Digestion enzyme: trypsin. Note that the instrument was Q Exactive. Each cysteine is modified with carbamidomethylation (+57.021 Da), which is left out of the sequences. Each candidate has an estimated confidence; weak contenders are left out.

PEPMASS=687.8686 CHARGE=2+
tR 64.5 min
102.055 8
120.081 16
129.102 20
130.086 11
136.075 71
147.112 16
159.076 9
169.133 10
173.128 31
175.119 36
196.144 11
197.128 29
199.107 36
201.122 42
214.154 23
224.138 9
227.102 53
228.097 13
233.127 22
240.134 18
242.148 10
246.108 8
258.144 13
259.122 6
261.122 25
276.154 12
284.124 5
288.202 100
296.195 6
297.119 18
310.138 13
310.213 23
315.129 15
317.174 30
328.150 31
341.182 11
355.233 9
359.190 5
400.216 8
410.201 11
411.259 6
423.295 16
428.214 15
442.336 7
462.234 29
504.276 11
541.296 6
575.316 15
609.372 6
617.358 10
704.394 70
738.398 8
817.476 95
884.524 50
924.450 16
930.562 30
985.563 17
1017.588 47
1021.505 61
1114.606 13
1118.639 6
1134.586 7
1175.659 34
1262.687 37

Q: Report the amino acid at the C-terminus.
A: K (lysine).

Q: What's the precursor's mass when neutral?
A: Result 1373.723 Da; calc: (m/z − 1.00728) × 2.

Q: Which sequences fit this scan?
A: YPETPVLLWEK
P(correct): 99%
Next best: none

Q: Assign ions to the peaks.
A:
y1 +K 147.112
y2 +E 276.154
y3 +W 462.234
y4 +L 575.316
y7 +PVL 884.524
y8 +T 985.563
y9 +E 1114.606
b2 +YP 261.122
y1-H2O 129.102
y1-NH3 130.086
y2-H2O 258.144
a2 233.127
internal PET-H2O 310.138
internal PVL 310.213
internal PET 328.150
internal TPVL 411.259
internal PVLL 423.295
internal PVLLW 609.372
imm(E) 102.055
imm(Y) 136.075
Apparently also in the isolation window: ISGTSIISLTDLR [z=2] - y1 175.119, b2 201.122, y2 288.202, b4 359.190, y4 504.276, y5 617.358, y6 704.394, y7 817.476, y8 930.562, y9 1017.588, y10 1118.639, y11 1175.659, y12 1262.687